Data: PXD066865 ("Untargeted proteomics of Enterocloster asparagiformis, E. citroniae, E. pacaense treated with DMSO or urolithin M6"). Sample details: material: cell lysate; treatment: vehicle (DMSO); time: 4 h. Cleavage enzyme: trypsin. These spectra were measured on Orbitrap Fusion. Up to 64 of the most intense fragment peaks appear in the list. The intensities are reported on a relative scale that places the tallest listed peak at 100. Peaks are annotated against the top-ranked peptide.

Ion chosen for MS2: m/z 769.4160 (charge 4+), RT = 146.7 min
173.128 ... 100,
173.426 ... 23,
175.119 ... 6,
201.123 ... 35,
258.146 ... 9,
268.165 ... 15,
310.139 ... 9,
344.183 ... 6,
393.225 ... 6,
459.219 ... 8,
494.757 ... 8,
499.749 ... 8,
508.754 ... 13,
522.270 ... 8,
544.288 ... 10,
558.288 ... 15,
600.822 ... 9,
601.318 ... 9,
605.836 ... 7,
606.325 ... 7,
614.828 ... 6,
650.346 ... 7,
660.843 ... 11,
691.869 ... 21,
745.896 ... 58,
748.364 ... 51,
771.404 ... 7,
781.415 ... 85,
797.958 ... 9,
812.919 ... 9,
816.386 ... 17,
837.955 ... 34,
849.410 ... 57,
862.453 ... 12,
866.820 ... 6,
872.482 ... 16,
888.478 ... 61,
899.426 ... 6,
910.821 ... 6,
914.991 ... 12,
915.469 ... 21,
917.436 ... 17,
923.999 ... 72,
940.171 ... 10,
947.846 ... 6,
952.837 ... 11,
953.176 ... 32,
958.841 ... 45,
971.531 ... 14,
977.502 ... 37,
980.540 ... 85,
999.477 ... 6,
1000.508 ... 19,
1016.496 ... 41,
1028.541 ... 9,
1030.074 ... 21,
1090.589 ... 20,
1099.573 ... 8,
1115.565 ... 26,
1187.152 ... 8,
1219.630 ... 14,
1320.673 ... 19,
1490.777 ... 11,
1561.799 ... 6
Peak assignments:
a2: 173.128
y1: 175.119
b2: 201.123
b3: 258.146
internal LTE: 344.183
y3: 393.225
b9 2+: 459.219
b10-H2O 2+: 499.749
b10 2+: 508.754
y4: 522.270
b11 2+: 558.288
y10-H2O 2+: 601.318
b12 2+: 614.828
b13 2+: 650.346
y11 2+: 660.843
b14-H2O 2+: 691.869
y13 2+: 745.896
y6: 748.364
y14 2+: 781.415
y15 2+: 837.955
y7: 849.410
y24 3+: 872.482
y16 2+: 888.478
b9-H2O: 899.426
y25 3+: 910.821
y17-H2O 2+: 914.991
b9: 917.436
y17 2+: 923.999
y27 3+: 958.841
y18-H2O 2+: 971.531
y8: 977.502
y18 2+: 980.540
b10-NH3: 999.477
b10: 1016.496
y19 2+: 1030.074
y9: 1090.589
b11: 1115.565
y22 2+: 1187.152
y10: 1219.630
y11: 1320.673
y13: 1490.777
ID: SLGSN(+0.98)NKTNVVLATLAGLTELKTPEEFAR - low or SLGSNN(+0.98)KTNVVLATLAGLTELKTPEEFAR - very low or SLGSNNKTN(+0.98)VVLATLAGLTELKTPEEFAR - very low
These differ only in where the modification sits.
From protein: Small ribosomal subunit protein uS5 (rpsE, C0CVH0) | Organism: [Clostridium] asparagiforme | Neutral mass: 3073.635 Da